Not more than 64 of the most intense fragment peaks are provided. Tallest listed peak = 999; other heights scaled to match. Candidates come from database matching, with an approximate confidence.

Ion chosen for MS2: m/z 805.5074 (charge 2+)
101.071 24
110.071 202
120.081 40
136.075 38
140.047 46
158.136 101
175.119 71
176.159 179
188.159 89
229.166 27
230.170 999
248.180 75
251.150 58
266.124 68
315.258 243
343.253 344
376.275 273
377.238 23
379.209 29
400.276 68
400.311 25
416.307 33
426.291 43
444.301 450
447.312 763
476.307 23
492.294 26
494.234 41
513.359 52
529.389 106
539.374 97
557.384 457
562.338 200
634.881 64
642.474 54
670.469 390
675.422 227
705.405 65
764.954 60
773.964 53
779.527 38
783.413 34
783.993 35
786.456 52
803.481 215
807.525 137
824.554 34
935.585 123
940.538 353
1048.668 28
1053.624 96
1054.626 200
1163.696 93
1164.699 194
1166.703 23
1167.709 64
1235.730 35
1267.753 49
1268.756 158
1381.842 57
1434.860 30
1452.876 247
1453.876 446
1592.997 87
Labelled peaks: tag ion = 230.170, y2 = 447.312, b3 = 557.384, b2 = 444.301, b4 = 670.469, y6 = 940.538, b1 = 343.253, y1 = 376.275, a1 = 315.258, y4 = 675.422, y5 = 803.481, immonium H = 110.071, y3 = 562.338, b5 = 807.525, b6 = 935.585, a3 = 529.389, b3-H2O = 539.374, y7 = 1053.624, b8 = 1163.696, internal HQ = 266.124, internal IH = 251.150, a4 = 642.474, y5-NH3 = 786.456, y9 = 1267.753, b2-H2O = 426.291, internal HQID = 494.234, a5 = 779.527, a2 = 416.307, internal IHQ = 379.209, b7 = 1048.668, internal IIHQ = 492.294, immonium Q = 101.071, y8 = 1166.703
Candidate: (tmt)-ITIIHQIDAK(tmt) (secure, 99%)
PTMs: a TMT 6/10/11-plex tag on the N-terminus and a TMT 6/10/11-plex tag on K10; Chemical formula: C68[13C]8H130N16[15N]2O19; Explained intensity: 70%; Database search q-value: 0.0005; Taxon: Nematostella vectensis; Precursor neutral mass: 1609.000 Da

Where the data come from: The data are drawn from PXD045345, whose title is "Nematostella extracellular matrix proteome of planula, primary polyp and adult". Sample origin: Nematostella vectensis. Recorded for this sample: material: decellularized mesoglea (extracellular matrix). Protease: trypsin. Analysis was carried out on Q Exactive.